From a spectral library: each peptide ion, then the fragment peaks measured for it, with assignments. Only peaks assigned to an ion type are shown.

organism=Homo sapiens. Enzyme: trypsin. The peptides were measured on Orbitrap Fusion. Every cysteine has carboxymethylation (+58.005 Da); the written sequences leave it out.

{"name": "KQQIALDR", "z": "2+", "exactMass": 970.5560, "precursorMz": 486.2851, "peaks": {"715.415": [1.00, "y6"], "843.474": [0.79, "y7"], "175.119": [0.64, "y1"], "587.356": [0.41, "y5"], "474.270": [0.39, "y4"], "826.454": [0.29, "y7-NH3"], "477.775": [0.25, "p-NH3++"], "698.393": [0.22, "y6-NH3"], "240.135": [0.22, "b2-NH3"], "239.151": [0.20, "b2-H2O"], "413.233": [0.18, "y7-H2O++"], "257.162": [0.13, "b2"], "403.233": [0.12, "y3"], "697.403": [0.10, "y6-H2O"], "368.194": [0.07, "b3-NH3"], "257.128": [0.07, "internal QQ"], "825.468": [0.06, "y7-H2O"], "480.293": [0.06, "b4-H2O"], "385.219": [0.06, "b3"], "273.122": [0.05, "y2-NH3"], "367.210": [0.05, "b3-H2O"], "797.463": [0.05, "b7"], "290.147": [0.04, "y2"], "481.275": [0.04, "b4-NH3"], "112.088": [0.03, "imm(R-NH3)"]}}
Estimated confidence: 99%